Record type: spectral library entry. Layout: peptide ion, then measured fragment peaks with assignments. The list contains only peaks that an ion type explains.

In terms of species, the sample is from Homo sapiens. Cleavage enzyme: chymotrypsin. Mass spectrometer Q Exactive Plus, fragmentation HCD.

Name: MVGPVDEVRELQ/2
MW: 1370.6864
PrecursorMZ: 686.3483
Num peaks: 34
101.0711 6 Q immonium
102.0551 11 E immonium
104.0531 21 M immonium
127.0866 18 internal GP-CO
130.0497 16 y1-NH3
147.0761 36 y1
155.0812 39 internal GP
169.1332 21 internal PV-CO
197.1282 10 internal PV
203.1208 100 a2
231.1158 25 b2
242.1494 4 y2-H2O
243.1341 4 y2-NH3
254.1490 14 internal VGP
260.1616 7 y2
288.1357 8 b3
312.1545 5 internal PVD
369.1765 9 internal GPVD
371.1911 7 y3-H2O
484.2632 12 b5
534.2740 3 y9-NH3(2+)
542.7839 36 y9(2+)
545.3040 16 y4
571.2948 15 y10(2+)
644.3725 26 y5
773.4151 27 y6
871.4098 5 y7-NH3
888.4394 81 y7
987.5086 29 y8
1084.5597 25 y9
1112.5295 4 b10
1141.5826 96 y10
1225.6101 5 b11
1240.6582 8 y11
Estimated probability: 99%

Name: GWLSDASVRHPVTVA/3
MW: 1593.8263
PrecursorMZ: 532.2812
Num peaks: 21
110.0714 13 H immonium
159.0911 10 W immonium
189.1234 9 y2
216.1128 89 a2
244.1078 100 b2
280.1651 8 internal PVT-H2O
290.1700 7 y3
298.1759 7 internal PVT
316.1477 4 internal LSD
357.1914 4 b3
397.2466 6 internal PVTV
486.2920 8 y5
619.8275 19 y12(2+)
667.3572 5 y13-H2O(2+)
676.3703 26 y13(2+)
694.8559 9 b13-H2O(2+)
703.8553 4 b13(2+)
779.4446 6 y7
878.5141 3 y8
965.5493 5 y9
1151.6168 4 y11
Estimated probability: 99%